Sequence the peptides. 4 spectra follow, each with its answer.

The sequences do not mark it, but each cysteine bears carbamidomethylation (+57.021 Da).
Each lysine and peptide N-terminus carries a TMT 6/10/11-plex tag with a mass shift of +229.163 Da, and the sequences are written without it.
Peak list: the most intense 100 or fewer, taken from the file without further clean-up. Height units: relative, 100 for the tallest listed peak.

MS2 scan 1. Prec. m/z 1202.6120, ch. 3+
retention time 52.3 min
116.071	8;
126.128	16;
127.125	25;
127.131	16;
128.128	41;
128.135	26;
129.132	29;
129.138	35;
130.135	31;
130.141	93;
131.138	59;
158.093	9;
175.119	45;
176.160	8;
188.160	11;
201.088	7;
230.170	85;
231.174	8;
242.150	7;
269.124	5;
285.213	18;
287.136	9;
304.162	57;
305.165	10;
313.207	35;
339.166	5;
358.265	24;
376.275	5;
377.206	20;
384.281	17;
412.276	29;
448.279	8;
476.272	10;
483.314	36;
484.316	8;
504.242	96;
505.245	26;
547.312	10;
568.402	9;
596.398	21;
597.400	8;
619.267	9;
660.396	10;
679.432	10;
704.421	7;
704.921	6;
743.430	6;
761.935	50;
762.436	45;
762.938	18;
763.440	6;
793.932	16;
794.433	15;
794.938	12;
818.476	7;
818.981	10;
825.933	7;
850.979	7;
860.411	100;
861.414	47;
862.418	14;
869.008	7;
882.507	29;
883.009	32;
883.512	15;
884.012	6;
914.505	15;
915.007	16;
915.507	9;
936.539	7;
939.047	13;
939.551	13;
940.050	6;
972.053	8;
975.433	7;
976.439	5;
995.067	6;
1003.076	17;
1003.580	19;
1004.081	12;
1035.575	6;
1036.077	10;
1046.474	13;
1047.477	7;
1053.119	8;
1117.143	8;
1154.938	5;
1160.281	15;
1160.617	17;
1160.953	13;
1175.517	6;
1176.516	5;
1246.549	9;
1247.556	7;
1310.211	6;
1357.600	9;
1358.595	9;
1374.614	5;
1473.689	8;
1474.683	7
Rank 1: M[+15.9949]VALM[+15.9949]QEKNDLQLQVQAEADGLADAEER
Est. probability: 99%
Fragment annotation: 175.119: y_1, 304.162: y_2, 504.242: y_4, 619.267: y_5, 860.411: y_8, 975.433: y_9, 1046.474: y_10, 1175.517: y_11, 1246.549: y_12, 1374.614: y_13, 1473.689: y_14, 377.206: b_1, 476.272: b_2, 547.312: b_3, 660.396: b_4, 825.933: b_10^2, 158.093: y_1-17, 287.136: y_2-17, 412.276: b_2-64, 483.314: b_3-64, 596.398: b_4-64, 743.430: b_5-64, 448.279: a_2, 242.150: internal-GLA, 230.170: intact tag, 126.128: tag reporter, 127.125: tag reporter, 127.131: tag reporter, 128.128: tag reporter, 128.135: tag reporter, 129.132: tag reporter, 129.138: tag reporter, 130.135: tag reporter, 130.141: tag reporter, 131.138: tag reporter, 231.174: intact tag iso1, 305.165: y_2 iso1, 484.316: b_3-64 iso1, 505.245: y_4 iso1, 597.400: b_4-64 iso1, 861.414: y_8 iso1, 862.418: y_8 iso2, 976.439: y_9 iso1, 1047.477: y_10 iso1, 1176.516: y_11 iso1, 1247.556: y_12 iso1, 1474.683: y_14 iso1

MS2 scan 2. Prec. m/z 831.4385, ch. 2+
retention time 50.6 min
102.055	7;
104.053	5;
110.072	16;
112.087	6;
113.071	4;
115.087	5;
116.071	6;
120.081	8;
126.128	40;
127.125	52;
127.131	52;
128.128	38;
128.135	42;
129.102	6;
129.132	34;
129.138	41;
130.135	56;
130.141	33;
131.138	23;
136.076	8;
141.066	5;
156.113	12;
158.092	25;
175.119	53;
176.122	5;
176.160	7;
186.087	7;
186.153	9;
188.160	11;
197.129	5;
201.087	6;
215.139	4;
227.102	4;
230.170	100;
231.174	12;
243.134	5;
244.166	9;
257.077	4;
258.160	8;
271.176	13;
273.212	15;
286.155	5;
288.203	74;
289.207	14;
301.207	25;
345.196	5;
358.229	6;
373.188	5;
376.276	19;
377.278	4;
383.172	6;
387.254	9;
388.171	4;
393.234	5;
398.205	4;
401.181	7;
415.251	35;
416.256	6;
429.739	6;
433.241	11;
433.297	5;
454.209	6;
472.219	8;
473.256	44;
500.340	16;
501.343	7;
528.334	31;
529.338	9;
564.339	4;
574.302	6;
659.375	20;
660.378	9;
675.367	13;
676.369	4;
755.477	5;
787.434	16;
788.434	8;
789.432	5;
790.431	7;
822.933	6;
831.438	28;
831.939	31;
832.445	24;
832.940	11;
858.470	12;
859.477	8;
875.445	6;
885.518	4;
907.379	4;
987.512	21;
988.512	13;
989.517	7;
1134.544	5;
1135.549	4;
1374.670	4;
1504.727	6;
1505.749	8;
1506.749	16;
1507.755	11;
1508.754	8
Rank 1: ANLM[+15.9949]QAEIEELR
Est. probability: 99%
Fragment annotation: 175.119: y_1, 288.203: y_2, 659.375: y_5, 987.512: y_8, 1134.544: y_9, 301.207: b_1, 415.251: b_2, 528.334: b_3, 675.367: b_4, 1374.670: b_10, 158.092: y_1-17, 271.176: y_2-17, 273.212: a_1, 387.254: a_2, 500.340: a_3, 822.933: precursor-17^2, 831.438: precursor^2, 102.055: imm. E, 104.053: imm. M, 112.087: imm. R-17, 230.170: intact tag, 126.128: tag reporter, 127.125: tag reporter, 127.131: tag reporter, 128.128: tag reporter, 128.135: tag reporter, 129.132: tag reporter, 129.138: tag reporter, 130.135: tag reporter, 130.141: tag reporter, 131.138: tag reporter, 176.122: y_1 iso1, 231.174: intact tag iso1, 289.207: y_2 iso1, 416.256: b_2 iso1, 501.343: a_3 iso1, 529.338: b_3 iso1, 660.378: y_5 iso1, 676.369: b_4 iso1, 831.939: precursor^2 iso1, 832.445: precursor^2 iso2, 832.940: precursor^2 iso3, 988.512: y_8 iso1, 989.517: y_8 iso2, 1135.549: y_9 iso1

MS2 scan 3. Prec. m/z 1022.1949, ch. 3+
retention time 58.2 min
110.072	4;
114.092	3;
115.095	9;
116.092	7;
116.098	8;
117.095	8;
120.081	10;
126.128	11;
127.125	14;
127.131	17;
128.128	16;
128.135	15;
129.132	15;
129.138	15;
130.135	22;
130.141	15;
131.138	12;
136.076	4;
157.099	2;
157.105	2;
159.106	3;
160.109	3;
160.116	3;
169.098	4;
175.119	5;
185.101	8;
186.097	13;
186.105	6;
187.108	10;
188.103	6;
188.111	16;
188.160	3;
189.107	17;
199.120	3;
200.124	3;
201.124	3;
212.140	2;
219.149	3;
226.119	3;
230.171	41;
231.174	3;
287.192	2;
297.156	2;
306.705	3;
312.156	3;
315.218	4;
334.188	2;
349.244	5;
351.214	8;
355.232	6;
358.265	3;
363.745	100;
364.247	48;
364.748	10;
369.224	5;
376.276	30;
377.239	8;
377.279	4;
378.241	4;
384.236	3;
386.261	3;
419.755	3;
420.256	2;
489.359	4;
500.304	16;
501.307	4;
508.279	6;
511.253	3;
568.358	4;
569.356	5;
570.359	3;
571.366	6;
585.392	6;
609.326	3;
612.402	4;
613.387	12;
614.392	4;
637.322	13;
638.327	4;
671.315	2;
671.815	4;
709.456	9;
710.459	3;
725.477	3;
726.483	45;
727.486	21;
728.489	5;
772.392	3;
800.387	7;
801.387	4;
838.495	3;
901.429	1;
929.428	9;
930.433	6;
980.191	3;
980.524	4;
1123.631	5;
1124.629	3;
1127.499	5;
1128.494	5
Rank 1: FMEYEM[+15.9949]DLTFVGVVGM[+15.9949]LDPPRK
Est. probability: 90%
Fragment annotation: 376.276: y_1, 315.218: y_3^2, 726.483: y_4, 363.745: y_4^2, 377.239: b_1, 508.279: b_2, 637.322: b_3, 800.387: b_4, 929.428: b_5, 358.265: y_1-18, 612.402: y_3-17, 306.705: y_3-17^2, 709.456: y_4-17, 355.232: y_4-17^2, 1127.499: b_7-64, 349.244: a_1, 609.326: a_3, 772.392: a_4, 901.429: a_5, 157.099: internal-VG, 351.214: internal-PPR, 120.081: imm. F, 136.076: imm. Y, 230.171: intact tag, 126.128: tag reporter, 127.125: tag reporter, 127.131: tag reporter, 128.128: tag reporter, 128.135: tag reporter, 129.132: tag reporter, 129.138: tag reporter, 130.135: tag reporter, 130.141: tag reporter, 131.138: tag reporter, 231.174: intact tag iso1, 364.247: y_4^2 iso1, 364.748: y_4^2 iso2, 377.279: y_1 iso1, 378.241: b_1 iso1, 638.327: b_3 iso1, 710.459: y_4-17 iso1, 727.486: y_4 iso1, 728.489: y_4 iso2, 801.387: b_4 iso1, 930.433: b_5 iso1, 1128.494: b_7-64 iso1

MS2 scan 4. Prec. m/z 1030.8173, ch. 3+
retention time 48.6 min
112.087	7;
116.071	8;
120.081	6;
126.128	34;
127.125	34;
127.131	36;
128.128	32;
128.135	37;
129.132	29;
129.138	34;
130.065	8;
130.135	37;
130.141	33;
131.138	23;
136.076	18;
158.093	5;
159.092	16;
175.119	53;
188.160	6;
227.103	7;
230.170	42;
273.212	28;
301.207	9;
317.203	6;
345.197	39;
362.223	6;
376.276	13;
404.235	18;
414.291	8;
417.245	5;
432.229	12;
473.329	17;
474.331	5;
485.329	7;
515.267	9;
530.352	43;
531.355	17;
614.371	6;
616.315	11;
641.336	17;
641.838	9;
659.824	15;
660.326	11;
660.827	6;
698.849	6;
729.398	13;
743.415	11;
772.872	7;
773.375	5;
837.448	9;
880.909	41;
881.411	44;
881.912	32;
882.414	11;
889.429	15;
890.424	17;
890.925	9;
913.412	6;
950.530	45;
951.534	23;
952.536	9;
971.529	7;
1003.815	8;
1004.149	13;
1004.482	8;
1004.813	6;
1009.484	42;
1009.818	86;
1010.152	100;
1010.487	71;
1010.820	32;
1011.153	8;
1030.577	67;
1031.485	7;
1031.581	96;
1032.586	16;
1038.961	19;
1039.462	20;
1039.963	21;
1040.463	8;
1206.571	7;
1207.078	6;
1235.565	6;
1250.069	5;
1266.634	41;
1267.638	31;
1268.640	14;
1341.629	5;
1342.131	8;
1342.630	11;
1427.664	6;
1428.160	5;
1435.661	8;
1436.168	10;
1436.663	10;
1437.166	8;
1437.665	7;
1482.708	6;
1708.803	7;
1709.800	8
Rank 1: DSM[+15.9949]TLCWSRPETDGGSDISGYIIER
Est. probability: 98%
Fragment annotation: 175.119: y_1, 417.245: y_3, 837.448: y_7, 950.530: y_8, 1266.634: y_12, 1482.708: y_14, 1708.803: y_16, 345.197: b_1, 432.229: b_2, 158.093: y_1-17, 515.267: b_3-64, 616.315: b_4-64, 729.398: b_5-64, 889.429: b_6-64, 317.203: a_1, 404.235: a_2, 1009.484: precursor-64^3, 112.087: imm. R-17, 136.076: imm. Y, 159.092: imm. W, 230.170: intact tag, 126.128: tag reporter, 127.125: tag reporter, 127.131: tag reporter, 128.128: tag reporter, 128.135: tag reporter, 129.132: tag reporter, 129.138: tag reporter, 130.135: tag reporter, 130.141: tag reporter, 131.138: tag reporter, 951.534: y_8 iso1, 952.536: y_8 iso2, 1009.818: precursor-64^3 iso1, 1010.152: precursor-64^3 iso2, 1010.487: precursor-64^3 iso3, 1267.638: y_12 iso1, 1268.640: y_12 iso2, 1709.800: y_16 iso1
Apparently also in the isolation window: ALAEEVEVQDGPNDDGEMFMRPGK, 3+, precursor 1031.51. Ions: 376.276: y_1, 414.291: b_2, 485.329: b_3, 530.352: y_3, 614.371: b_4, 743.415: b_5, 971.529: b_7

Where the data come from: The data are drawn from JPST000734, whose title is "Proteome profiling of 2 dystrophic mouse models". This one is from Mus musculus. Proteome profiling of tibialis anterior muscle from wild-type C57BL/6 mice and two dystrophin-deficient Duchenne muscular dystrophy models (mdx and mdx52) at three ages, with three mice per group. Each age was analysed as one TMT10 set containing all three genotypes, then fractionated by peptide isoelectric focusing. Proteolysis was carried out with trypsin. The spectra come from Q Exactive, and fragmentation was by HCD.